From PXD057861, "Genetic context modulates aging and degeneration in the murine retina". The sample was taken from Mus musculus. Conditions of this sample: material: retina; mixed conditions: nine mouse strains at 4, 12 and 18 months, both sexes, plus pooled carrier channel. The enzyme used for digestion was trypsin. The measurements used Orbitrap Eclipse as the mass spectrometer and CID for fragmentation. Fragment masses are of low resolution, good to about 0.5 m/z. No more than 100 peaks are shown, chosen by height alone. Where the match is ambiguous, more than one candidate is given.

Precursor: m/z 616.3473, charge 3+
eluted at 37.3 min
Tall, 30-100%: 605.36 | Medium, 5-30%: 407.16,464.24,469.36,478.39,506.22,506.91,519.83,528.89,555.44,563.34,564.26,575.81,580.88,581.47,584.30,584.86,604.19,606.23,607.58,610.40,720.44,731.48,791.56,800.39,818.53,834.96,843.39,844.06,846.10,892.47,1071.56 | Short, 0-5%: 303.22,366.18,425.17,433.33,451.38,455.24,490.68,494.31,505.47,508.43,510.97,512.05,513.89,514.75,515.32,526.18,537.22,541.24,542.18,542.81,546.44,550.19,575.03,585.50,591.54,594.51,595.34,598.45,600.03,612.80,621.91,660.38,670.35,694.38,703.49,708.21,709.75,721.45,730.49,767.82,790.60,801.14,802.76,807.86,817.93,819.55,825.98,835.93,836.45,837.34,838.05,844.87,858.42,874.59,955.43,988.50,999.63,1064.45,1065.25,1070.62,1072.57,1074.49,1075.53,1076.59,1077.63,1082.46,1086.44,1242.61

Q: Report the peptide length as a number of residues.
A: 12 residues long.

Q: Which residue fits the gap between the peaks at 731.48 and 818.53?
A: They sit 87.05 apart, and that matches serine (S) (residue mass 87.03).

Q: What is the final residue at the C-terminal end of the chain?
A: K (lysine).

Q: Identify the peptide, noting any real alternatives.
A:
#1 (+304.21)-QINASHTADPGK(+304.21) [confident, 99%]

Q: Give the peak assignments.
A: 605.36 y3, 528.89 b7++, 818.53 b5, 555.44 b8-H2O++, 564.26 b8++, 720.44 y4, 478.39 b6++, 519.83 b7-H2O++, 791.56 y5, 892.47 y6, 731.48 b4, 469.36 b6-H2O++, 606.23 y3 iso1, 451.38 y1, 508.43 y2, 515.32 y7++, 546.44 b2, 1242.61 b9, 660.38 b3, 670.35 b10++, 303.22 y3++, 594.51 y9++, 721.45 y4 iso1, 819.55 b5 iso1